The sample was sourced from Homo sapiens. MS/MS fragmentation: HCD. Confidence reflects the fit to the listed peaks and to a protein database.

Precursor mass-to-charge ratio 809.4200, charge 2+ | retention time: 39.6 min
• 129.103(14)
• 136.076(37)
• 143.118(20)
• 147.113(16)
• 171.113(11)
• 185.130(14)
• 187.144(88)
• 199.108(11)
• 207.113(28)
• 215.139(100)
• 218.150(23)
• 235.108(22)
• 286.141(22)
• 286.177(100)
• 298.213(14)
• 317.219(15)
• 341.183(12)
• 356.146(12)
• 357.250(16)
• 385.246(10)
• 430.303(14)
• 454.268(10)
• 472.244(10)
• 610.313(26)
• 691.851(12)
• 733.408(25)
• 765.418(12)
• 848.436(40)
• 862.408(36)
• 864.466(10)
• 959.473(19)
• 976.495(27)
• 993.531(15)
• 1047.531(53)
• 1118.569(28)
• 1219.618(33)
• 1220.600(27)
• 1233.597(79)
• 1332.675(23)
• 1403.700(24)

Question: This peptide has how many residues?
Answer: It has 16 residues.

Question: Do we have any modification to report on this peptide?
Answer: Yes, it is modified: deamidation on N5.

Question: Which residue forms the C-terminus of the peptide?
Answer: Lysine [K].

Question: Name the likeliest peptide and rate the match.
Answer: TLAVN[Deamidated]AAQDSTDLVAK - very strong

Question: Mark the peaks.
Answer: y(1) (147.113), y(2) (218.150), y(3) (317.219), y(4) (430.303), y(7) (733.408), y(8) (848.436), y(9) (976.495), y(10) (1047.531), y(11) (1118.569), y(12) (1233.597), y(13) (1332.675), y(14) (1403.700), b(2) (215.139), b(3) (286.177), b(4) (385.246), y(1)-H2O (129.103), y(9)-NH3 (959.473), a(2) (187.144), a(4) (357.250), internal AV-CO (143.118), internal AV (171.113), internal LA (185.130), internal AVN[Deamidated] (286.141)